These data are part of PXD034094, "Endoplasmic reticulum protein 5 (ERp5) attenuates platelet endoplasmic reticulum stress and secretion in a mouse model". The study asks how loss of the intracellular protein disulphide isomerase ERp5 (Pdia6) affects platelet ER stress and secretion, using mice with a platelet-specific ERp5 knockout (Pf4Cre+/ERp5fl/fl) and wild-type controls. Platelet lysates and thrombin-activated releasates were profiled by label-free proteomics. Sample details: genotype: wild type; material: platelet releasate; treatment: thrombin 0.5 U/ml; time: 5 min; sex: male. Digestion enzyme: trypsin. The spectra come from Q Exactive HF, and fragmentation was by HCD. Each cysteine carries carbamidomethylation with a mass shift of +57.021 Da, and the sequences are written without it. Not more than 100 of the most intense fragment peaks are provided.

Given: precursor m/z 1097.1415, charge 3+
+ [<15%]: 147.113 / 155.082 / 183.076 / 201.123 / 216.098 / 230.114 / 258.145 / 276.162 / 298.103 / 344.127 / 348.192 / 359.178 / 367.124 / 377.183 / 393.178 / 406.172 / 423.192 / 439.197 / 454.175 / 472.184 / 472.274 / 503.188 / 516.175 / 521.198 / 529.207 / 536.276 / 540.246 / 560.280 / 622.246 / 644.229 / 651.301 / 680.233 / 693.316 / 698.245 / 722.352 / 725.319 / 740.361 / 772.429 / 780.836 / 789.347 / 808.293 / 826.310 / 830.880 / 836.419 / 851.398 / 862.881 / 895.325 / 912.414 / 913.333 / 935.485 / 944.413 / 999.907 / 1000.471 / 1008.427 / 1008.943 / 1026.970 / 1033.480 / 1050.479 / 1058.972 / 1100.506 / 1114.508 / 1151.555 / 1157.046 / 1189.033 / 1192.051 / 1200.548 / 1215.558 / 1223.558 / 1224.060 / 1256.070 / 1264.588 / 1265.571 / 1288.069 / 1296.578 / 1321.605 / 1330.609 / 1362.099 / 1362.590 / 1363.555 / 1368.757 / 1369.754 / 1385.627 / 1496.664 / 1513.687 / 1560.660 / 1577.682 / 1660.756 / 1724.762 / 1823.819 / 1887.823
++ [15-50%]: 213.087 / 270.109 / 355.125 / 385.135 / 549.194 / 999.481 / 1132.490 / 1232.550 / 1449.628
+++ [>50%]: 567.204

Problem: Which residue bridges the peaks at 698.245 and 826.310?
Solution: A residue mass of 128.059, that of glutamine (Q), matches the observed gap of 128.065.

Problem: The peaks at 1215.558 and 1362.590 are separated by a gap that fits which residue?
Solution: Gap of 147.032 observed, consistent with residue mass 147.035 for methionine (M) with oxidation.

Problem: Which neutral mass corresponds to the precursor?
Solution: Result 3288.403 Da; calc: (m/z − 1.00728) × 3.

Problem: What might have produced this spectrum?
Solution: [-17.0265]-QADGPDMQSLFTQYFQSM[+15.9949]TDYGKDLM[+15.9949]EK (high, 99%)

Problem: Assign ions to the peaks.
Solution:
b6	567.20
a3	270.11
b6-H2O	549.19
internal DGPD	385.14
internal PD	213.09
b4	355.13
y8	999.48
y12	1449.63
y20++	1232.55
y18++	1132.49
y7	836.42
y12-CH4SO	1385.63
b7	698.25
y17++	1058.97
y18-CH4SO++	1100.51
y5	651.30
y4	536.28
y3-NH3	406.17
y14	1724.76
y10	1215.56
internal TQ	230.11
y15++	944.41
y21-NH3++	1288.07
y3	423.19
y14-CH4SO	1660.76
y11	1362.59
internal PDMQ	472.18
b9-H2O	895.33
y17-CH4SO++	1026.97
b9	913.33
b2	183.08
y9	1114.51
y13	1577.68
y16++	1008.43
y12++	725.32
y19++	1189.03
b3	298.10
y14++	862.88
y15	1887.82
y15-CH4SO	1823.82
a2	155.08
y20-NH3++	1224.06
y21++	1296.58
y8-CH4SO	935.49
y13-CH4SO	1513.69
internal PDM	344.13
y15-CH4SO++	912.41
internal FTQY	540.25
internal FTQ	377.18
y13-NH3	1560.66
internal TQY	393.18
y21-CH4SO++	1264.59
y25++	1496.66
y19-CH4SO++	1157.05
b8	826.31
y13++	789.35
y1	147.11
y2-H2O	258.15
y14-CH4SO++	830.88
y12-CH4SO++	693.32
y20-H2O++	1223.56
y10-CH4SO	1151.56
b7-H2O	680.23
y4-CH4SO	472.27
internal QYF	439.20
internal QS	216.10
internal SLF	348.19
y13-NH3++	780.84
b8-H2O	808.29
y22++	1362.10
internal SL	201.12

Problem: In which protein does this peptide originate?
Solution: Apolipoprotein A-II (Apoa2, P09813), residues 24 to 51.

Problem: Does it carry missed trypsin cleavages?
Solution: Missed cleavages: 1; C-terminal to K23.